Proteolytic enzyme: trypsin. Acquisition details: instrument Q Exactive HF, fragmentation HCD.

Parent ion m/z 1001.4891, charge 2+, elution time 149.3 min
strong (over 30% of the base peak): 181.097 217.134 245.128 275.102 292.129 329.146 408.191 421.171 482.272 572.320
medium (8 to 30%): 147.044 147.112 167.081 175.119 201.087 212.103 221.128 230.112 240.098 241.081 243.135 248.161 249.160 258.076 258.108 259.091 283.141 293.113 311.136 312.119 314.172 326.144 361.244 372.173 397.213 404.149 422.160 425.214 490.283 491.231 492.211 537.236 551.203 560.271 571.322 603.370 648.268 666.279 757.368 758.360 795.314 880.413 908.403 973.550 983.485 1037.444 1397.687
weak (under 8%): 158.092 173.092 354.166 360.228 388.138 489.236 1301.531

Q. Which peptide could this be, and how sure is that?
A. YQEALPFYEEELELTK (99%)

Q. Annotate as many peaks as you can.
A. [(147.112, "y1"), (248.161, "y2"), (275.102, "b2-NH3"), (292.129, "b2"), (311.136, "internal QEA-H2O"), (314.172, "internal EAL"), (329.146, "internal QEA"), (354.166, "internal EEL-H2O"), (361.244, "y3"), (372.173, "internal EEL"), (388.138, "internal EEE"), (404.149, "b3-NH3"), (408.191, "internal PFY"), (421.171, "b3"), (490.283, "y4"), (492.211, "b4"), (537.236, "internal PFYE"), (603.370, "y5"), (666.279, "internal PFYEE"), (795.314, "internal PFYEEE"), (1397.687, "y11")]